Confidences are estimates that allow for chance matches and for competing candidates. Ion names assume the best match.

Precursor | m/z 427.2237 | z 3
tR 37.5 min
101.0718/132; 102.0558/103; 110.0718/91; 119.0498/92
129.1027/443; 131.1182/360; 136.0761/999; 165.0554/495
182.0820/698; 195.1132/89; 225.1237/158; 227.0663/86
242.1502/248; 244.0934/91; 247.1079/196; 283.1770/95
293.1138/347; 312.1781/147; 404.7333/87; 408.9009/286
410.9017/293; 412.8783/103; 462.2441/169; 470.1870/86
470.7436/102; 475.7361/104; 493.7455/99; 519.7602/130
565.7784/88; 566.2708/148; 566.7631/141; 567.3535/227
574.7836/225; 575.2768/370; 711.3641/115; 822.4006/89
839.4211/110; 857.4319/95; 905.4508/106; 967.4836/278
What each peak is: 182.0820 is y1 +Y | 404.7333 is y6++ | 462.2441 is y7++ +D | 519.7602 is y8++ +D | 242.1502 is b2 +LQ | 293.1138 is y2-H2O | 574.7836 is y9-H2O++ | 575.2768 is y9-NH3++ | 225.1237 is b2-NH3 | 711.3641 is b6-NH3 | 244.0934 is int(QD) | 101.0718 is immonium Q | 102.0558 is immonium E | 136.0761 is immonium Y
Ranked matches: {"LQDDKKLQEY": "90%"}
Share of listed intensity explained: 47%; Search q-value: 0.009; Taxon: Homo sapiens; Order not fixed by the main ion series: L1-Q2, K5-E9

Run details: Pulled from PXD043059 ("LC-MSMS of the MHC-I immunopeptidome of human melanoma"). Sample source (organism): Homo sapiens. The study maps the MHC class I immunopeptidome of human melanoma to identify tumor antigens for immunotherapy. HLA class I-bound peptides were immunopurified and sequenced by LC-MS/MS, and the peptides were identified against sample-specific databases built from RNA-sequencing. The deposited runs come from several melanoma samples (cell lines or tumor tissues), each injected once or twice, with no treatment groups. The sample: extract: MHC class I immunoprecipitated peptides. No protease was used to prepare these peptides. Data were collected on orbitrap.